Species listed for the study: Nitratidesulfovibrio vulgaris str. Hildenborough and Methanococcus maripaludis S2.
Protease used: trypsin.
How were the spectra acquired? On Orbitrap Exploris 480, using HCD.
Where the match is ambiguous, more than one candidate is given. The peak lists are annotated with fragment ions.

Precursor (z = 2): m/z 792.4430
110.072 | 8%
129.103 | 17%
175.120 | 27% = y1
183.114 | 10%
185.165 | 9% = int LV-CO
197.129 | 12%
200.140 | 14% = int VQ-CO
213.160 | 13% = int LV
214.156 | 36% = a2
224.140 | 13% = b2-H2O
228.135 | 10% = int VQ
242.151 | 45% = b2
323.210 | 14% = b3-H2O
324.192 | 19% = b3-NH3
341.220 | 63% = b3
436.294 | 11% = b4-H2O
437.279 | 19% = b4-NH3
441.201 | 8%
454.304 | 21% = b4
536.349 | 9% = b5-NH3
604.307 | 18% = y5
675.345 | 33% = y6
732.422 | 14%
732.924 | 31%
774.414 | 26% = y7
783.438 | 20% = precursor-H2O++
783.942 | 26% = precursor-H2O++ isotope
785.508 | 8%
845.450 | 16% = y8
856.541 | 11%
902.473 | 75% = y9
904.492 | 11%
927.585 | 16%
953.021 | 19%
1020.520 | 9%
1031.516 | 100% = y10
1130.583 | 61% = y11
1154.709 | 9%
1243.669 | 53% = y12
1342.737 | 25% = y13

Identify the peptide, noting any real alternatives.
QLVLVEGAVASVQDR
Match confidence: 0.99